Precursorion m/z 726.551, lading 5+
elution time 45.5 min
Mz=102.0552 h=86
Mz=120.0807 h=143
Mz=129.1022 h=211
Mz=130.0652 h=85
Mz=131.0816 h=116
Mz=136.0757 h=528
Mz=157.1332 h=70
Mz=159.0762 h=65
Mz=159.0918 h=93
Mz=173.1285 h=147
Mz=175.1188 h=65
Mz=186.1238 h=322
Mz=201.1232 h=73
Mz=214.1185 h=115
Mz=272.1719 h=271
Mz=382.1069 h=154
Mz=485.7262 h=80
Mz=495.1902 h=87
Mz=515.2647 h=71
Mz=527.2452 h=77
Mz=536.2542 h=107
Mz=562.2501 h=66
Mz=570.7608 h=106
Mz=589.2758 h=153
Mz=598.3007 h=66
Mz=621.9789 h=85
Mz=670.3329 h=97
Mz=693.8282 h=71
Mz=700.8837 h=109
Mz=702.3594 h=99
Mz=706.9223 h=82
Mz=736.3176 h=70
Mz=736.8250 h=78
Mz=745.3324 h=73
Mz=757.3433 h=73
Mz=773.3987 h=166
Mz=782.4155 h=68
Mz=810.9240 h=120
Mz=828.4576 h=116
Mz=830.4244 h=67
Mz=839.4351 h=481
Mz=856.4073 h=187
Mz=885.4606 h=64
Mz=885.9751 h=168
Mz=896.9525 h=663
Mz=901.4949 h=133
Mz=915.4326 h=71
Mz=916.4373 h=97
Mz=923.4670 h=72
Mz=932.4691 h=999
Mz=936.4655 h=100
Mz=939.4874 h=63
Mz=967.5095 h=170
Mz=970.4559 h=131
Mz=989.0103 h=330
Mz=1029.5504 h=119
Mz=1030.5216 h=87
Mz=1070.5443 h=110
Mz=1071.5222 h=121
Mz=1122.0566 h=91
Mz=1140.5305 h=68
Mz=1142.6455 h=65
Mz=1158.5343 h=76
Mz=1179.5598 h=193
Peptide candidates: {"NVNREGWNTSIDCYLADGGYEELKKALGMEPR": "near certain, 99%"}
Modifications: none
Formula: C156H242N44O52S2
From protein: NADH dehydrogenase (Quinone) (Amuc_1612, B2ULY8)
Precursor neutral mass: 3627.719 Da
Order not fixed by the main ion series: N1-V2, N3-G6, E21-K24, G28-E30
Ion assignments: {"932.4691": "y17(2+)", "896.9525": "y16(2+)", "136.0757": "imm. Y", "839.4351": "y15(2+)", "989.0103": "y18(2+)", "186.1238": "a2", "272.1719": "y2", "1179.5598": "y21(2+)", "856.4073": "b7", "773.3987": "y7", "382.1069": "DCY internal", "589.2758": "y5", "173.1285": "SI-28 internal", "901.4949": "y8", "970.4559": "b8", "810.9240": "y14(2+)", "214.1185": "b2", "1070.5443": "y19(2+)", "700.8837": "y12(2+)", "536.2542": "b9(2+)", "570.7608": "b10-18(2+)", "702.3594": "y6", "670.3329": "b6", "159.0918": "imm. W", "1122.0566": "y20(2+)", "495.1902": "IDCY internal", "102.0552": "imm. E", "621.9789": "y17(3+)", "485.7262": "b8(2+)", "736.8250": "b13-17(2+)", "527.2452": "b9-18(2+)", "1158.5343": "b10", "745.3324": "b13(2+)", "201.1232": "SI internal", "923.4670": "y17-18(2+)", "693.8282": "b12(2+)", "736.3176": "b13-18(2+)", "782.4155": "y13(2+)", "1140.5305": "b10-18", "830.4244": "y15-18(2+)", "598.3007": "y16(3+)", "175.1188": "y1"}

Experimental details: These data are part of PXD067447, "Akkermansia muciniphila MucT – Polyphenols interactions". Sample organism: Akkermansia muciniphila ATCC BAA-835. Conditions of this sample: strain: MucT (ATCC BAA-835); material: cells; medium: basal medium; treatment: vehicle control; time: 21 h. Proteins were digested with trypsin. Instrument: Orbitrap Exploris 480 (fragmentation by HCD).